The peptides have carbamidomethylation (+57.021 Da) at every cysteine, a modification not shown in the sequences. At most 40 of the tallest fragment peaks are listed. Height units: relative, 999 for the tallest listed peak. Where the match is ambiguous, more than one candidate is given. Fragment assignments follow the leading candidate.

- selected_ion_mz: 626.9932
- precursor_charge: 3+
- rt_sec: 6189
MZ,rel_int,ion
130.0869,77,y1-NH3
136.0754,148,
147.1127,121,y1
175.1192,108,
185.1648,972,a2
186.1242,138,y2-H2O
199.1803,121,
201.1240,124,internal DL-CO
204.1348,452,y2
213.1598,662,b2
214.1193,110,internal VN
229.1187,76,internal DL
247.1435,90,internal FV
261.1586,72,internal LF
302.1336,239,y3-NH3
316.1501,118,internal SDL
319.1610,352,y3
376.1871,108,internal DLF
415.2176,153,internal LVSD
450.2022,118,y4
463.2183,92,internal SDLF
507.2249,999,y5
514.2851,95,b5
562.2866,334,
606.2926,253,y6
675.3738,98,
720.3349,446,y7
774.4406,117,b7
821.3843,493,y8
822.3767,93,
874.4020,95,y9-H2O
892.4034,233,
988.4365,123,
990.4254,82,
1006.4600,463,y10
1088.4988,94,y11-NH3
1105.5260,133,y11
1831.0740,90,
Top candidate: VLVSDLFVNATNVGMDGK (0.99)
Chemical formula: C82H135N21O27S; Backbone bonds with an ion: 12 of 17; Protein: Shikimate dehydrogenase (NADP(+)) (aroE, Q8DUW3); Protein positions: 194-211; Organism: Streptococcus mutans; Order not fixed by the main ion series: V1-L2, V3-D5, L6-F7, N9-A10

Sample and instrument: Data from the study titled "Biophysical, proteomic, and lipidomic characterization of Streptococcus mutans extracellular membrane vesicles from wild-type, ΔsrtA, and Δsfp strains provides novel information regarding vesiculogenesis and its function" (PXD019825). Sample origin: Streptococcus mutans serotype C. Recorded for this sample: material: cytoplasmic membrane; medium: Terleckyj defined medium; genotype: srtA deletion. The proteins underwent trypsin digestion. What were the spectra measured on? Q Exactive HF.